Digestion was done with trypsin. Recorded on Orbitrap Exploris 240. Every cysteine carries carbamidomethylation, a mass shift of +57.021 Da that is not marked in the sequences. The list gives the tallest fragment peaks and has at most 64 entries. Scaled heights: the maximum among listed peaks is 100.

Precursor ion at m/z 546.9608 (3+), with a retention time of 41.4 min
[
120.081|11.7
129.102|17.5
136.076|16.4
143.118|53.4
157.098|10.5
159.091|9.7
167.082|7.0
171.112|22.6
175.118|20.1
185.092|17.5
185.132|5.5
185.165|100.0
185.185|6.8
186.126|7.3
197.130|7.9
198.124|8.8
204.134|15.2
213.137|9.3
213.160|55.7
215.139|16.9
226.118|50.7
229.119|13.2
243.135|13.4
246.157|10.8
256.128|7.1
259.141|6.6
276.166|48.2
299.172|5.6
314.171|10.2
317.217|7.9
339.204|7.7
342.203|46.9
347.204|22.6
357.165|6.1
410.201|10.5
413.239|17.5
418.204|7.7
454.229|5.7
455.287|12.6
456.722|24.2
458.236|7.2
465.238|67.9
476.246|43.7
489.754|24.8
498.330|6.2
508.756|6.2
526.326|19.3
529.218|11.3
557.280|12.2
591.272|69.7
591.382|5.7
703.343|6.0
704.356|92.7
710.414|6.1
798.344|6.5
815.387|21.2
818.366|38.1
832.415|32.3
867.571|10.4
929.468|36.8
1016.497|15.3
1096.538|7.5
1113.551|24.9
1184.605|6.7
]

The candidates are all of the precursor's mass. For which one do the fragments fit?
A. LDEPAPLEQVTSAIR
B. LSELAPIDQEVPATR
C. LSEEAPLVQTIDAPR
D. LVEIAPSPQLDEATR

Answer: D

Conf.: 0.99
Explained peaks: 157.098: PS-CO internal, 167.082: PS-H2O internal, 175.118: y1, 185.092: PS internal, 185.165: a2, 198.124: PQ-CO internal, 213.160: b2, 215.139: EI-CO internal, 226.118: PQ internal, 229.119: VE internal, 243.135: EI internal, 256.128: APS internal, 259.141: y2-NH3, 276.166: y2, 314.171: EIA internal, 339.204: PQL internal, 342.203: b3, 347.204: y3, 410.201: PSPQ internal, 413.239: VEIA internal, 454.229: PQLD internal, 455.287: b4, 456.722: y8-NH3++, 458.236: y4-H2O, 465.238: y8++, 476.246: y4, 498.330: a5, 508.756: y9++, 526.326: b5, 557.280: y10++, 591.272: y5, 704.356: y6, 710.414: b7, 815.387: y7-NH3, 832.415: y7, 929.468: y8, 1016.497: y9, 1113.551: y10